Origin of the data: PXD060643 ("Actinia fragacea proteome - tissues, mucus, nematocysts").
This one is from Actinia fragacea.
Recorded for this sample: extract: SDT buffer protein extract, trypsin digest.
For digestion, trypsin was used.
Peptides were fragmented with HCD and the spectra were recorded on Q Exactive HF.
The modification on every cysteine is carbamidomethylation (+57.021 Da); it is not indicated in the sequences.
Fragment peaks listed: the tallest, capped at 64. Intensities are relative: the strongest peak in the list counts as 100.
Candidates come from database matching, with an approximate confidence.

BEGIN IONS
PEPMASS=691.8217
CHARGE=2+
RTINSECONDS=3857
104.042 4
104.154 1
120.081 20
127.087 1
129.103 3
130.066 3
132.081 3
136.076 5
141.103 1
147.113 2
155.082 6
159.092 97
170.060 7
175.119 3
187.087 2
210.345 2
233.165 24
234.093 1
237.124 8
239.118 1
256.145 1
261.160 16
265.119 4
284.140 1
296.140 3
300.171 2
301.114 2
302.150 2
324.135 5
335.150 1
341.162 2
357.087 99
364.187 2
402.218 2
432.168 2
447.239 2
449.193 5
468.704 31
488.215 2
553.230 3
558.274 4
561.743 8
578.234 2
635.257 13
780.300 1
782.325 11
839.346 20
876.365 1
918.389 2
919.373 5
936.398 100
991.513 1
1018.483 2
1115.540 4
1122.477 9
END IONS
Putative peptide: FLWPGFGENCR
How sure: confident, 99%
Formula: C64H87N17O16S | Monoisotopic mass: 1381.6237 Da | Precursor error: +3.7 ppm | Intensity explained: 70% | Residues whose order the peaks leave open: F1-L2
Annotation:
  120.08 imm(F)
  127.09 int PG-CO
  155.08 int PG
  159.09 imm(W)
  175.12 y1
  233.17 a2
  256.15 int WP-CO
  261.16 b2
  284.14 int WP
  300.17 int LW
  301.11 int GEN
  302.15 int PGF
  335.15 y2
  341.16 int WPG
  432.17 y3-NH3
  447.24 b3
  449.19 y3
  468.70 y8++
  488.22 int PGFGE
  553.23 y9-NH3++
  561.74 y9++
  578.23 y4
  635.26 y5
  782.33 y6
  839.35 y7
  918.39 y8-H2O
  919.37 y8-NH3
  936.40 y8
  1122.48 y9